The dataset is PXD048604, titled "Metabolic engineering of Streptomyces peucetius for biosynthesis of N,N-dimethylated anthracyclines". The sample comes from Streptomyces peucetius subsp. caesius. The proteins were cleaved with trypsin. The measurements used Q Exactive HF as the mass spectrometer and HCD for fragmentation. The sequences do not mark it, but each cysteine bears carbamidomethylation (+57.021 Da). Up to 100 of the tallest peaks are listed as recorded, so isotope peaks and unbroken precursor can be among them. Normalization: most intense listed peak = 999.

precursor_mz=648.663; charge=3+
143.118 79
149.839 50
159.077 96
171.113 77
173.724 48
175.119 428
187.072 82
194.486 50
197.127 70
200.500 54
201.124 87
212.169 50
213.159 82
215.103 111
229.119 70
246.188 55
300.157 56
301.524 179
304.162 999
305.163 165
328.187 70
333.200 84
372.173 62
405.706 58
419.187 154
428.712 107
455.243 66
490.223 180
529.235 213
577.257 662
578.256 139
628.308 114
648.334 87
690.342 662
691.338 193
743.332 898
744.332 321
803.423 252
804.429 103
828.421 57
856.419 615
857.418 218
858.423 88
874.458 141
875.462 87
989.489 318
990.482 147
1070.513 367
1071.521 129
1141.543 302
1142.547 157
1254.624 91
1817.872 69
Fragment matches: y1 175.119, y2 304.162, y3 419.187, y4 490.223, y5 577.257, y6 690.342, y7 803.423, y8 874.458, y9 989.489, b5 529.235, b6 628.308, b7 743.332, b7^2 372.173, b8 856.419, b8^2 428.712, b10 1070.513, b11 1141.543, b12 1254.624, a8 828.421, internal SA 159.077, internal GE 187.072, internal LS 201.124, internal LV 213.159, internal DV 215.103, internal DL 229.119, internal DAL 300.157, internal VDL 328.187, y2+i 305.163, y5+i 578.256, b7+i 744.332, y7+i 804.429, b8+i 857.418, b8+2i 858.423, y8+i 875.462, b10+i 1071.521, b11+i 1142.547
Possible identities: {"ARGEDVDLVDALLSADER": "very high"}
Molecular formula: C80H134N24O32
Share of listed intensity explained: 86%
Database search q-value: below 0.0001
Stretches of unproven order: A1-D5